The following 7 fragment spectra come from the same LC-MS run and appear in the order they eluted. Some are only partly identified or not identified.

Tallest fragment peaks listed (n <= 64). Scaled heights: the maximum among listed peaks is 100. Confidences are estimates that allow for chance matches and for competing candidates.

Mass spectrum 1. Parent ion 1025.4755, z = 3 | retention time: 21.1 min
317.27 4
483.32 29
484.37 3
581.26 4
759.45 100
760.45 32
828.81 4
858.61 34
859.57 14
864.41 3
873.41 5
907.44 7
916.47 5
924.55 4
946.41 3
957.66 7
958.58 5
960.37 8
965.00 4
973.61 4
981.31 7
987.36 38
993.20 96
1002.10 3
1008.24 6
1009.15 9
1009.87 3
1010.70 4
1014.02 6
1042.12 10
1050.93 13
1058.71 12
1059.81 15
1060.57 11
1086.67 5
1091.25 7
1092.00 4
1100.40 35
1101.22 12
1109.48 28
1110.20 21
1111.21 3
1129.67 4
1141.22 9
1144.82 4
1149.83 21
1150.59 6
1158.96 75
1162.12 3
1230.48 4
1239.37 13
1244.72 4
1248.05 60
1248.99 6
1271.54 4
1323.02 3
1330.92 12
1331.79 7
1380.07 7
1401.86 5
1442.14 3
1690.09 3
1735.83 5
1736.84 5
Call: [TMT6plex]-SPS[Phospho]PGPNHTSNSSNASNATVVPQNSSAR [80%]; [TMT6plex]-S[Phospho]PSPGPNHTSNSSNASNATVVPQNSSAR [10%]
Matched peaks under the best match:
317.27 4 b1
483.32 29 b3-H3PO4
484.37 3 b3-H3PO4 isotope
581.26 4 b3
759.45 100 y7
760.45 32 y7 isotope
828.81 4 unassigned
858.61 34 y8
859.57 14 y8 isotope
864.41 3 unassigned
873.41 5 unassigned
907.44 7 unassigned
916.47 5 b16²⁺
924.55 4 b17-H3PO4²⁺
946.41 3 unassigned
957.66 7 y9
958.58 5 y9 isotope
960.37 8 b18-H3PO4²⁺
965.00 4 unassigned
973.61 4 b17²⁺
981.31 7 unassigned
987.36 38 unassigned
993.20 96 p-H3PO4³⁺
1002.10 3 unassigned
1008.24 6 unassigned
1009.15 9 b18²⁺
1009.87 3 unassigned
1010.70 4 b19-H3PO4²⁺
1014.02 6 unassigned
1042.12 10 unassigned
1050.93 13 b19-H2O²⁺ or b19-NH3²⁺
1058.71 12 y10
1059.81 15 b19²⁺
1060.57 11 unassigned
1086.67 5 b9-H3PO4
1091.25 7 unassigned
1092.00 4 unassigned
1100.40 35 b20-H2O²⁺
1101.22 12 unassigned
1109.48 28 b20²⁺ or b21-H3PO4²⁺
1110.20 21 unassigned
1111.21 3 unassigned
1129.67 4 y11
1141.22 9 unassigned
1144.82 4 unassigned
1149.83 21 b21-H2O²⁺
1150.59 6 unassigned
1158.96 75 b21²⁺
1162.12 3 unassigned
1230.48 4 unassigned
1239.37 13 unassigned
1244.72 4 unassigned
1248.05 60 y25²⁺
1248.99 6 unassigned
1271.54 4 unassigned
1323.02 3 b25-H3PO4²⁺
1330.92 12 y13 or y27-H3PO4²⁺
1331.79 7 unassigned
1380.07 7 y27²⁺
1401.86 5 unassigned
1442.14 3 unassigned
1690.09 3 y17
1735.83 5 unassigned
1736.84 5 unassigned

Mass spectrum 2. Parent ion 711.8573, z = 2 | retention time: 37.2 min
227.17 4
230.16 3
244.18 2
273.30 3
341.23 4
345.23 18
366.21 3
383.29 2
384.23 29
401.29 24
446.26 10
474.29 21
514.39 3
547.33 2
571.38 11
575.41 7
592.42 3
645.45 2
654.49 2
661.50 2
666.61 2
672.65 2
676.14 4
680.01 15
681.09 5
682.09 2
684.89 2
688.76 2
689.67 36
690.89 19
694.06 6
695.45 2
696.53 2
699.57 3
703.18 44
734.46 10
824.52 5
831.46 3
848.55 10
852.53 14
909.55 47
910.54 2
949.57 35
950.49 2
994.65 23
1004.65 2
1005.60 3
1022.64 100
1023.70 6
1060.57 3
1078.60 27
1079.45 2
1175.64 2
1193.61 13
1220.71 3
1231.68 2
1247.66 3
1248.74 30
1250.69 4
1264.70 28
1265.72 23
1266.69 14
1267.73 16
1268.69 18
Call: [TMT6plex]-DETNYGIPQ[Deamidated]R [98%]
Calculated monoisotopic mass: 1421.6990 Da
Error: +0.8 ppm
Backbone bonds with an ion: 8 of 9
Matched peaks:
227.17 4 unassigned
230.16 3 unassigned
244.18 2 unassigned
273.30 3 unassigned
341.23 4 unassigned
345.23 18 b1
366.21 3 unassigned
383.29 2 y3-H2O
384.23 29 y3-NH3
401.29 24 y3
446.26 10 a2
474.29 21 b2
514.39 3 y4
547.33 2 a3
571.38 11 y5
575.41 7 b3
592.42 3 unassigned
645.45 2 unassigned
654.49 2 unassigned
661.50 2 a4
666.61 2 unassigned
672.65 2 unassigned
676.14 4 unassigned
680.01 15 unassigned
681.09 5 unassigned
682.09 2 unassigned
684.89 2 unassigned
688.76 2 unassigned
689.67 36 unassigned
690.89 19 unassigned
694.06 6 unassigned
695.45 2 unassigned
696.53 2 unassigned
699.57 3 unassigned
703.18 44 p-H2O²⁺
734.46 10 y6
824.52 5 a5
831.46 3 y7-NH3
848.55 10 y7
852.53 14 b5
909.55 47 b6
910.54 2 b6 isotope
949.57 35 y8
950.49 2 y8 isotope
994.65 23 a7
1004.65 2 b7-H2O
1005.60 3 b7-NH3
1022.64 100 b7
1023.70 6 b7 isotope
1060.57 3 y9-H2O
1078.60 27 y9
1079.45 2 y9 isotope
1175.64 2 unassigned
1193.61 13 unassigned
1220.71 3 a9
1231.68 2 b9-NH3
1247.66 3 unassigned
1248.74 30 b9
1250.69 4 unassigned
1264.70 28 unassigned
1265.72 23 unassigned
1266.69 14 unassigned
1267.73 16 unassigned
1268.69 18 unassigned

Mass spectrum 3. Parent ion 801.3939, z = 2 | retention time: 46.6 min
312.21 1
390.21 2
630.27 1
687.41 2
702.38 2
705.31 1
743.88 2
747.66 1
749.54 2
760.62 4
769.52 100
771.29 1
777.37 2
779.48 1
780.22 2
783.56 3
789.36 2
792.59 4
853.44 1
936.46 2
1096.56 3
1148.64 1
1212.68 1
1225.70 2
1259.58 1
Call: [TMT6plex]-M[Oxidation]ASTINGYEGTGR [70%]
Matched peaks:
312.21 1 unassigned
390.21 2 unassigned
630.27 1 unassigned
687.41 2 unassigned
702.38 2 unassigned
705.31 1 unassigned
743.88 2 unassigned
747.66 1 unassigned
749.54 2 b5
760.62 4 unassigned
769.52 100 unassigned
771.29 1 unassigned
777.37 2 unassigned
779.48 1 unassigned
780.22 2 unassigned
783.56 3 unassigned
789.36 2 unassigned
792.59 4 p-H2O²⁺
853.44 1 unassigned
936.46 2 unassigned
1096.56 3 unassigned
1148.64 1 unassigned
1212.68 1 b9
1225.70 2 y12
1259.58 1 unassigned

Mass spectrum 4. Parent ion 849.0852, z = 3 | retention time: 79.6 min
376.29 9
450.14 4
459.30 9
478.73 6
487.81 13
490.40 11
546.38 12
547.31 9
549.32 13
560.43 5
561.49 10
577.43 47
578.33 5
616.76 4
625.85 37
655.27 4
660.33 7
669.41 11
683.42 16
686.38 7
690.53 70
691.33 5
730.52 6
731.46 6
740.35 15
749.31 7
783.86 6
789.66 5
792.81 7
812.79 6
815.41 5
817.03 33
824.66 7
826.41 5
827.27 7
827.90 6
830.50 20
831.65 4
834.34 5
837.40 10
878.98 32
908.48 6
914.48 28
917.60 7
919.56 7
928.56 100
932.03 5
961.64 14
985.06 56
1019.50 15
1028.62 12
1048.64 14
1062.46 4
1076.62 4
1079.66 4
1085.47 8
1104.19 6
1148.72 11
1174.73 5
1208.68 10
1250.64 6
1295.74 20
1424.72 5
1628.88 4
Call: [TMT6plex]-GSTAHFSGFESC[Carbamidomethyl]SN[Deamidated]GVISNK[TMT6plex] [95%]
Calculated monoisotopic mass: 2544.2320 Da
Error: +0.7 ppm
Backbone bonds with an ion: 15 of 19
Matched peaks:
376.29 9 y1
450.14 4 unassigned
459.30 9 b7²⁺
478.73 6 unassigned
487.81 13 b8²⁺
490.40 11 y2
546.38 12 b4
547.31 9 unassigned
549.32 13 unassigned
560.43 5 y3-NH3
561.49 10 b9²⁺
577.43 47 y3
578.33 5 y3 isotope
616.76 4 unassigned
625.85 37 b10²⁺
655.27 4 unassigned
660.33 7 unassigned
669.41 11 b11²⁺
683.42 16 b5
686.38 7 unassigned
690.53 70 y4
691.33 5 y4 isotope
730.52 6 unassigned
731.46 6 unassigned
740.35 15 b12-H2O²⁺
749.31 7 b12²⁺
783.86 6 unassigned
789.66 5 y5
792.81 7 unassigned
812.79 6 unassigned
815.41 5 unassigned
817.03 33 unassigned
824.66 7 unassigned
826.41 5 unassigned
827.27 7 unassigned
827.90 6 unassigned
830.50 20 b6
831.65 4 b6 isotope
834.34 5 unassigned
837.40 10 unassigned
878.98 32 b15²⁺
908.48 6 unassigned
914.48 28 unassigned
917.60 7 b7
919.56 7 b16-H2O²⁺
928.56 100 b16²⁺
932.03 5 y15²⁺
961.64 14 y7
985.06 56 b17²⁺
1019.50 15 b18-H2O²⁺
1028.62 12 b18²⁺
1048.64 14 y8
1062.46 4 unassigned
1076.62 4 b19-H2O²⁺
1079.66 4 unassigned
1085.47 8 b19²⁺
1104.19 6 unassigned
1148.72 11 unassigned
1174.73 5 unassigned
1208.68 10 y9
1250.64 6 b10
1295.74 20 y10
1424.72 5 y11
1628.88 4 y13

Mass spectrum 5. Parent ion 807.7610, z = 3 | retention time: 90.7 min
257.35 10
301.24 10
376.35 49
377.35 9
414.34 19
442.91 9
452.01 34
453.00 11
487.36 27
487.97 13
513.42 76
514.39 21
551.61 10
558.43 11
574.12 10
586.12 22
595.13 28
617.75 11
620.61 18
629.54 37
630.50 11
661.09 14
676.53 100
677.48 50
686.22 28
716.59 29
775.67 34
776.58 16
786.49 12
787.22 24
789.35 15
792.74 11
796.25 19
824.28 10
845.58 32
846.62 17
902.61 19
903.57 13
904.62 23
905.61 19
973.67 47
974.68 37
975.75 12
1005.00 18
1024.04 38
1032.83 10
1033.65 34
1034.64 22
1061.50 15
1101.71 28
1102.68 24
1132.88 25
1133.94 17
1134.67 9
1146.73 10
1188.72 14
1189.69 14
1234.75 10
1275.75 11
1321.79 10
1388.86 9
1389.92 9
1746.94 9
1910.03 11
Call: [TMT6plex]-AIGSASEGAQSSLQ[Deamidated]EVYHK[TMT6plex] [95%]
Calculated monoisotopic mass: 2420.2589 Da
Error: +0.9 ppm
Backbone bonds with an ion: 17 of 18
Matched peaks:
257.35 10 y2²⁺
301.24 10 b1
376.35 49 y1
377.35 9 y1 isotope
414.34 19 b2
442.91 9 unassigned
452.01 34 b8²⁺
453.00 11 unassigned
487.36 27 b9²⁺
487.97 13 unassigned
513.42 76 y2
514.39 21 y2 isotope
551.61 10 b10²⁺
558.43 11 b4
574.12 10 y7²⁺
586.12 22 b11-H2O²⁺
595.13 28 b11²⁺
617.75 11 y8²⁺
620.61 18 unassigned
629.54 37 b5
630.50 11 b5 isotope
661.09 14 y9²⁺
676.53 100 y3
677.48 50 y3 isotope
686.22 28 b13-H2O²⁺
716.59 29 b6
775.67 34 y4
776.58 16 y4 isotope
786.49 12 unassigned
787.22 24 unassigned
789.35 15 y12²⁺
792.74 11 unassigned
796.25 19 unassigned
824.28 10 b15²⁺
845.58 32 b7
846.62 17 b7 isotope
902.61 19 b8
903.57 13 b8 isotope
904.62 23 y5
905.61 19 unassigned
973.67 47 b9
974.68 37 b9 isotope
975.75 12 unassigned
1005.00 18 unassigned
1024.04 38 unassigned
1032.83 10 unassigned
1033.65 34 y6
1034.64 22 y6 isotope
1061.50 15 y18²⁺
1101.71 28 b10
1102.68 24 b10 isotope
1132.88 25 unassigned
1133.94 17 unassigned
1134.67 9 unassigned
1146.73 10 y7
1188.72 14 b11
1189.69 14 unassigned
1234.75 10 unassigned
1275.75 11 b12
1321.79 10 unassigned
1388.86 9 b13
1389.92 9 b13 isotope
1746.94 9 unassigned
1910.03 11 unassigned

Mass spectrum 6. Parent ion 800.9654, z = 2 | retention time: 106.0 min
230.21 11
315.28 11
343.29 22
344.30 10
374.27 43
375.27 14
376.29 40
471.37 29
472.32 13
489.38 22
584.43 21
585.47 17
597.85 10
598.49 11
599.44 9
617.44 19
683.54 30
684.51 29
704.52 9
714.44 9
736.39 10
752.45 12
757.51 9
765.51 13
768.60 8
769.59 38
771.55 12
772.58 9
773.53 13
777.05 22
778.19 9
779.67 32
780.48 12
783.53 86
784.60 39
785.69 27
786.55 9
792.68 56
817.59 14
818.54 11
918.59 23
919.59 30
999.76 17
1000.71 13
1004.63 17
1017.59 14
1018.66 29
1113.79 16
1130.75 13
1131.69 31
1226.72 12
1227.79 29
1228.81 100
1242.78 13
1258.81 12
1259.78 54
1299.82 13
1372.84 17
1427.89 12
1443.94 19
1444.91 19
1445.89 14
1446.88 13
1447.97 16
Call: [TMT6plex]-IQLVTSQIDAQR [99%]
Calculated monoisotopic mass: 1599.9147 Da
Error: +1.0 ppm
Backbone bonds with an ion: 8 of 11
Matched peaks:
230.21 11 unassigned
315.28 11 a1
343.29 22 b1
344.30 10 unassigned
374.27 43 y3
375.27 14 y3 isotope
376.29 40 unassigned
471.37 29 b2
472.32 13 unassigned
489.38 22 y4
584.43 21 b3
585.47 17 unassigned
597.85 10 unassigned
598.49 11 unassigned
599.44 9 unassigned
617.44 19 unassigned
683.54 30 b4
684.51 29 unassigned
704.52 9 unassigned
714.44 9 unassigned
736.39 10 unassigned
752.45 12 unassigned
757.51 9 unassigned
765.51 13 unassigned
768.60 8 unassigned
769.59 38 unassigned
771.55 12 unassigned
772.58 9 unassigned
773.53 13 unassigned
777.05 22 unassigned
778.19 9 unassigned
779.67 32 unassigned
780.48 12 unassigned
783.53 86 unassigned
784.60 39 unassigned
785.69 27 unassigned
786.55 9 unassigned
792.68 56 unassigned
817.59 14 y7
818.54 11 unassigned
918.59 23 y8
919.59 30 unassigned
999.76 17 b7
1000.71 13 b7 isotope
1004.63 17 unassigned
1017.59 14 y9
1018.66 29 unassigned
1113.79 16 unassigned
1130.75 13 y10
1131.69 31 unassigned
1226.72 12 unassigned
1227.79 29 b9
1228.81 100 unassigned
1242.78 13 unassigned
1258.81 12 y11
1259.78 54 unassigned
1299.82 13 unassigned
1372.84 17 unassigned
1427.89 12 unassigned
1443.94 19 unassigned
1444.91 19 unassigned
1445.89 14 unassigned
1446.88 13 unassigned
1447.97 16 unassigned

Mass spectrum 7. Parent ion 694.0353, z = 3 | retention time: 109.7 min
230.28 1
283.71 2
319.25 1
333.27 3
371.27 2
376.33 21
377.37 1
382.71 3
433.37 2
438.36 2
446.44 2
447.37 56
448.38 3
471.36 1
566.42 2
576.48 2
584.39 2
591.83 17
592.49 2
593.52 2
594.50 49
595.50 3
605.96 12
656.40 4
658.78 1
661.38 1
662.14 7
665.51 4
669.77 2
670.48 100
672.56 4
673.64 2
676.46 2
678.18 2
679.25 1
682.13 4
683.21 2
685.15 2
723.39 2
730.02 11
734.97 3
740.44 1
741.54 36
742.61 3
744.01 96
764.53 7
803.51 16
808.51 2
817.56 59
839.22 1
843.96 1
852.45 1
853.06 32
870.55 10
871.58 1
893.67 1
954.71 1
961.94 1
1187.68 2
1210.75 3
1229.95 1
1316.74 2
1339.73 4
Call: [TMT6plex]-AHQVVED[Dehydrated]GYEFFAK[TMT6plex] [85%]
Calculated monoisotopic mass: 2079.0831 Da
Error: +0.5 ppm
Backbone bonds with an ion: 8 of 13
Matched peaks:
230.28 1 unassigned
283.71 2 unassigned
319.25 1 unassigned
333.27 3 b4²⁺
371.27 2 unassigned
376.33 21 y1
377.37 1 y1 isotope
382.71 3 b5²⁺
433.37 2 unassigned
438.36 2 unassigned
446.44 2 unassigned
447.37 56 y2
448.38 3 y2 isotope
471.36 1 unassigned
566.42 2 unassigned
576.48 2 unassigned
584.39 2 unassigned
591.83 17 unassigned
592.49 2 unassigned
593.52 2 unassigned
594.50 49 y3
595.50 3 y3 isotope
605.96 12 b9²⁺
656.40 4 unassigned
658.78 1 unassigned
661.38 1 unassigned
662.14 7 unassigned
665.51 4 b4
669.77 2 unassigned
670.48 100 b10²⁺
672.56 4 unassigned
673.64 2 unassigned
676.46 2 unassigned
678.18 2 unassigned
679.25 1 unassigned
682.13 4 unassigned
683.21 2 unassigned
685.15 2 unassigned
723.39 2 unassigned
730.02 11 unassigned
734.97 3 b11-H2O²⁺
740.44 1 unassigned
741.54 36 y4
742.61 3 y4 isotope
744.01 96 b11²⁺
764.53 7 b5
803.51 16 unassigned
808.51 2 b12-H2O²⁺
817.56 59 b12²⁺
839.22 1 unassigned
843.96 1 unassigned
852.45 1 unassigned
853.06 32 b13²⁺
870.55 10 y5
871.58 1 y5 isotope
893.67 1 unassigned
954.71 1 unassigned
961.94 1 unassigned
1187.68 2 y8
1210.75 3 b9
1229.95 1 unassigned
1316.74 2 y9
1339.73 4 b10

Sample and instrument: Organism: Homo sapiens. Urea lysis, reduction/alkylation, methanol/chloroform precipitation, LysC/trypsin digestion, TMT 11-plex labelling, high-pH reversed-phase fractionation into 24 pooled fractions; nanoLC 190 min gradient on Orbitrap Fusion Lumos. Sample conditions: run type: fraction series; strain: Jurkat; material: cells; health: T-cell acute lymphoblastic leukemia cell line; time: 4 hours; tmt channels: vehicle (DMSO) x3, ALV1 1 µM, ALV2 1 µM; fraction: 18. Protease used: trypsin. Note that the data were acquired on Orbitrap Fusion Lumos with CID fragmentation. Fragment m/z values are accurate only to about 0.5.